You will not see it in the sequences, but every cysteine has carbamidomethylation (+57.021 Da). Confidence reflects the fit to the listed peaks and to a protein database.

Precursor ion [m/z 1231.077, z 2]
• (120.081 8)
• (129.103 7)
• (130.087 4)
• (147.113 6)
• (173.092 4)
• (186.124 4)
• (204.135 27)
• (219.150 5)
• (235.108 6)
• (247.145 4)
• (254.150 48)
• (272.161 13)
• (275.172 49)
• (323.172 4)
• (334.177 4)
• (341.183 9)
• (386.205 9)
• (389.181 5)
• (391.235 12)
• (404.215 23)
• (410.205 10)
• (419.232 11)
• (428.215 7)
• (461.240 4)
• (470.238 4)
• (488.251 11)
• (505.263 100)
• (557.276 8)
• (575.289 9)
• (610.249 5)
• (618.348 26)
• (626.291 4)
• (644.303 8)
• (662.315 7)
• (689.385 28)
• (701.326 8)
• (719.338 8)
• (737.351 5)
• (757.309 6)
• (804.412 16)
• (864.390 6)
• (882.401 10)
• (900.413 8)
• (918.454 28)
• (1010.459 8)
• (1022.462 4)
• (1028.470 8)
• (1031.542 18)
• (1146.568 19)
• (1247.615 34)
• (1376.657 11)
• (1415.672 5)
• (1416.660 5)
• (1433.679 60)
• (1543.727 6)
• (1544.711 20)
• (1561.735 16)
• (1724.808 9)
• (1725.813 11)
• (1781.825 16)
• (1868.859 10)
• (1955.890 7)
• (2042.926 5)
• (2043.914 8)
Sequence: ATVFSSSGYQGETDLNDAITEAGK
Assignment confidence: secure, 99%
PTMs: none
Share of listed intensity explained: 90%
Bond coverage: 22 of 23
Protein's organism: Homo sapiens
Precursor neutral mass: 2460.139 Da
Residues the ladder does not order: A1-T2
What each peak is: imm. F (120.081), y1-H2O (129.103), y1-NH3 (130.087), y1 (147.113), b2 (173.092), y2-H2O (186.124), y2 (204.135), VF-CO internal (219.150), FS internal (235.108), VF internal (247.145), b3-H2O (254.150), b3 (272.161), y3 (275.172), VFS internal (334.177), y4-H2O (386.205), a4 (391.235), y4 (404.215), b4 (419.232), b5-H2O (488.251), y5 (505.263), b6-H2O (575.289), y6 (618.348), b7-H2O (662.315), y7 (689.385), b8-H2O (719.338), b8 (737.351), y8 (804.412), b9-H2O (882.401), b9 (900.413), y9 (918.454), b10-H2O (1010.459), b10 (1028.470), y10 (1031.542), y11 (1146.568), y12 (1247.615), y13 (1376.657), y14-H2O (1415.672), y14-NH3 (1416.660), y14 (1433.679), y15-H2O (1543.727), y15-NH3 (1544.711), y15 (1561.735), y16 (1724.808), y16+i (1725.813), y17 (1781.825), y18 (1868.859), y19 (1955.890), y20 (2042.926), y20+i (2043.914)

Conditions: Source organism: Homo sapiens. Method used for fragmentation: HCD.